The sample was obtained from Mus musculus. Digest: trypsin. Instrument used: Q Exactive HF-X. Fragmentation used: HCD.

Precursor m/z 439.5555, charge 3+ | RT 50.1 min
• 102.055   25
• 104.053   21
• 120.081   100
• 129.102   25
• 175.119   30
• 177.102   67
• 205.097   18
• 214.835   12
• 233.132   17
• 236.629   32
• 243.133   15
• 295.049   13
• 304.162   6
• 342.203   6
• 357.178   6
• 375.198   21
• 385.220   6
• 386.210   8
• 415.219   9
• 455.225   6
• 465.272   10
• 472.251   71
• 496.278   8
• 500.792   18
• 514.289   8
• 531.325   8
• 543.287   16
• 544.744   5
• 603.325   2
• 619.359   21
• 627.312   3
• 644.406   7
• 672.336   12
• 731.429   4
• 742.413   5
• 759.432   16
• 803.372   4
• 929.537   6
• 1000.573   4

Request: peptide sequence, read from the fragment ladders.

Precursor (3+) at m/z 439.5555: neutral mass 1315.645 Da.

y series from the C-terminal end, starting value H2O + H+ (19.018):
y1 175.119: +156.101 = R
y2 304.162: +129.043 = E
y3 375.198: +71.036 = A
y4 472.251: +97.053 = P
y5 543.287: +71.036 = A
y6 672.336: +129.049 = E
y7 803.372: +131.036 = M
MH+ minus the last y ion: 513.28 = a gap that this step does not resolve

b ions: N-terminus first, starting mass one proton (1.007):
b? 415.219: +414.212 = a gap that this step does not resolve
b? 514.289: +99.070 = V

The steps fix {414.212}VMEAPAER, where a mass stands for residues that they leave open.

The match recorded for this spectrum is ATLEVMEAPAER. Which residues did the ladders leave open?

Gap 414.212 -> ATLE (414.211)
The peptide's calculated mass is 1315.644 Da.

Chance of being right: 0.99
Peaks accounted for:
mz,ion
102.06,E immonium
104.05,M immonium
175.12,y1
236.63,y4 2+
304.16,y2
342.20,internal LEV
375.20,y3
415.22,b4
455.23,y4-NH3
472.25,y4
496.28,b5-H2O
514.29,b5
543.29,y5
627.31,b6-H2O
672.34,y6
803.37,y7
Probably co-isolated: GFIAGIDLKQQK [z=3] - b2 205.10, y4 531.33, y5 644.41, y6 759.43, y8 929.54, y9 1000.57